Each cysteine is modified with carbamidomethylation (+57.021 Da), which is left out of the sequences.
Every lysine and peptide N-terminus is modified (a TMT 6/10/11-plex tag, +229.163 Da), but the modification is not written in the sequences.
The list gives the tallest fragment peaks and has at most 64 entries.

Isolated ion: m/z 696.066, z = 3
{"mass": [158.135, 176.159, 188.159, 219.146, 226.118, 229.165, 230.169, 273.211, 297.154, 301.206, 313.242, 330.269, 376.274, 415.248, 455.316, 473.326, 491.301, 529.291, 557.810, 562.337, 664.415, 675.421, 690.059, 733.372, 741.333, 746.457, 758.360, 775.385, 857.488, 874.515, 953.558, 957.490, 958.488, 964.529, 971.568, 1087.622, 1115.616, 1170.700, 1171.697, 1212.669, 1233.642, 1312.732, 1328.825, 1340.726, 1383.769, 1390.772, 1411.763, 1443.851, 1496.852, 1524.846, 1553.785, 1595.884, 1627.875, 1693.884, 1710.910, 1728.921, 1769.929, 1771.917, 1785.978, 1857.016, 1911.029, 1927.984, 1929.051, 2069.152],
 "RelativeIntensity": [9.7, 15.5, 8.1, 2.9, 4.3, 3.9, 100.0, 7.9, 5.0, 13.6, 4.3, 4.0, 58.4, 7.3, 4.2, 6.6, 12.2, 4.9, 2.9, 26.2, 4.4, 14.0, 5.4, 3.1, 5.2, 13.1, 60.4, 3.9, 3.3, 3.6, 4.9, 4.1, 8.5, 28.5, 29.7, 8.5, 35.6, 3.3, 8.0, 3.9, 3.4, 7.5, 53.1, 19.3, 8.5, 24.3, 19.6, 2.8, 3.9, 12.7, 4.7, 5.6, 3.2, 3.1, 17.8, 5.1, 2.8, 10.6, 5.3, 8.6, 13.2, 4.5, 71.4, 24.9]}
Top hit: ANNNDKPQAIADK, high, 99%
PTMs: only the fixed ones
Elemental formula: C81[13C]12H155N22[15N]3O28
Theoretical neutral mass: 2085.1787 Da
Cleavages seen: 12 of 12
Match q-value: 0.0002
Source protein: VWFA domain-containing protein (NEMVEDRAFT_v1g207953, A7S7E3)
Precursor neutral mass: 2085.176 Da
Peak annotations:
226.118,int PQ
230.169,whole tag
273.211,a1
297.154,int PQA
301.206,b1
376.274,y1
415.248,b2
455.316,int KP
491.301,y2
529.291,b3
562.337,y3
675.421,y4
690.059,prec-18^3
741.333,b5-17
746.457,y5
758.360,b5
857.488,y6-17
874.515,y6
953.558,y7-18
971.568,y7
1087.622,a6
1115.616,b6
1212.669,b7
1312.732,a8
1328.825,y8
1340.726,b8
1383.769,a9
1411.763,b9
1443.851,y9
1496.852,a10
1524.846,b10
1595.884,b11
1693.884,b12-17
1710.910,b12
1785.978,y12

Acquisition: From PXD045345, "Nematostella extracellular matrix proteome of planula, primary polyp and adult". Taxonomy: Nematostella vectensis. Enzyme: trypsin. Mass spectrometer used: Q Exactive.